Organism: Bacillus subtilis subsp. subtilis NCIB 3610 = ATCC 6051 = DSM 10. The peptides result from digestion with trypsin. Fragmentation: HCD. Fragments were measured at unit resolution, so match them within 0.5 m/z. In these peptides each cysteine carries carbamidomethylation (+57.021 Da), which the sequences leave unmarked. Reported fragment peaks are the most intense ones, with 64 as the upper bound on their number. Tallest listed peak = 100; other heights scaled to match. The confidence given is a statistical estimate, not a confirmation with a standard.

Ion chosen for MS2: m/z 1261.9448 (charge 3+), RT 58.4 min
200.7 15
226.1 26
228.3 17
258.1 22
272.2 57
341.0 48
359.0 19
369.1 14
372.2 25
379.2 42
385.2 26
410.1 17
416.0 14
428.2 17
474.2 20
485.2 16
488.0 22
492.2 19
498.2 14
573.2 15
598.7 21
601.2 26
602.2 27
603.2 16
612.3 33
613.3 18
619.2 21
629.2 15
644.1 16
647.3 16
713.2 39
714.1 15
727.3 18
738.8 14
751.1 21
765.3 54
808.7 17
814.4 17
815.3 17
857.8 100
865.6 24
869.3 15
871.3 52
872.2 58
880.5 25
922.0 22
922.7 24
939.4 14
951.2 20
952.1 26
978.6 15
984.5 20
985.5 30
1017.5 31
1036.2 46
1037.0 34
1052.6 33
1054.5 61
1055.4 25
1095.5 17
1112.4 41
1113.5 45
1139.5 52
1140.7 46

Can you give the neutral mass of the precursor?
3782.813 Da, found by subtracting 1.00728 from the m/z and multiplying the difference by 3.

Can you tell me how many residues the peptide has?
Number of residues: 33.

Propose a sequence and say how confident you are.
ITEQEMEGVPHHLIDILDPQDSFSTADYQSLVR, near certain, 99%

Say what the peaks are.
765.3 -> y6, 1139.5 -> y10, 1036.2 -> b18++, 1140.7 -> y10 M+1, 1052.6 -> y9, 1017.5 -> b9, 602.2 -> y5, 601.2 -> b5, 880.5 -> y7, 865.6 -> b15++, 922.0 -> b16++, 951.2 -> y8, 474.2 -> y4, 978.6 -> b17++, 573.2 -> a5, 369.1 -> y3-H2O

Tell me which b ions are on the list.
b5, b9, b15, b16, b17 and b18.

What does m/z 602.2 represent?
The peak at m/z 602.2 is the ion y5, which here means the last 5 residues (QSLVR), charge 1+.

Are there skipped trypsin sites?
No site was missed.

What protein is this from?
tRNA dimethylallyltransferase (miaA, O31795), residues 53 to 85.